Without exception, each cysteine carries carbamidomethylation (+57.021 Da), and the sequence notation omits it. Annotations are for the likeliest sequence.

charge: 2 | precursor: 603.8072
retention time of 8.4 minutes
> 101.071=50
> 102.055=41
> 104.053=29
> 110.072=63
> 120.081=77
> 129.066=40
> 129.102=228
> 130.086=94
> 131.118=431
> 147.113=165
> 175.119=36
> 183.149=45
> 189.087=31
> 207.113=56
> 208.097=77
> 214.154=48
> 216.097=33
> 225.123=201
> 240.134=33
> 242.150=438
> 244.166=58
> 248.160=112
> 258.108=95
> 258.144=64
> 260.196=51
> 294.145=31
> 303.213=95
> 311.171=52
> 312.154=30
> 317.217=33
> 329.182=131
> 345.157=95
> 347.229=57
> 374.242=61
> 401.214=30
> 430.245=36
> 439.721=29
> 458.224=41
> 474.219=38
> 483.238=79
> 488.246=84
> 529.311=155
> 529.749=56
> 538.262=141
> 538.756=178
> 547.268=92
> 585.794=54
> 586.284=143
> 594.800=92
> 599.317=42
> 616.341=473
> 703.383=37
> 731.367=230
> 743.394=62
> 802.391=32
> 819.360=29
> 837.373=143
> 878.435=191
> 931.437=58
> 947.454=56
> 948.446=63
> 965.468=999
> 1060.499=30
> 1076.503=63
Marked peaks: 101.07 (immonium Q) | 102.06 (immonium E) | 120.08 (immonium F) | 129.10 (y1-H2O) | 130.09 (y1-NH3) | 147.11 (y1) | 214.15 (a2) | 216.10 (int QS) | 225.12 (b2-NH3) | 242.15 (b2) | 303.21 (y2) | 311.17 (b3-H2O) | 312.15 (b3-NH3) | 329.18 (b3) | 439.72 (y7++) | 483.24 (y8++) | 529.31 (y4) | 538.26 (y9-H2O++) | 538.76 (y9-NH3++) | 547.27 (y9++) | 594.80 (precursor-H2O++) | 599.32 (y5-NH3) | 616.34 (y5) | 731.37 (y6) | 878.44 (y7) | 947.45 (y8-H2O) | 948.45 (y8-NH3) | 965.47 (y8) | 1060.50 (b9) | 1076.50 (y9-NH3)
Rank 1: LQSFDSPERK [0.99]
Elemental formula: C52H83N15O18 | Theoretical neutral mass: 1205.6041 Da | Share of listed intensity explained: 66% | Source protein: RNA-binding protein 6 (RBM6, P78332) | Position in protein: 1020-1029 | Observed mass: 1205.600 Da

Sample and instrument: Source species: Homo sapiens. Recorded for this sample: method: Q Exactive, LC-MS/MS. The proteins were cleaved with trypsin. Fragmentation method: HCD.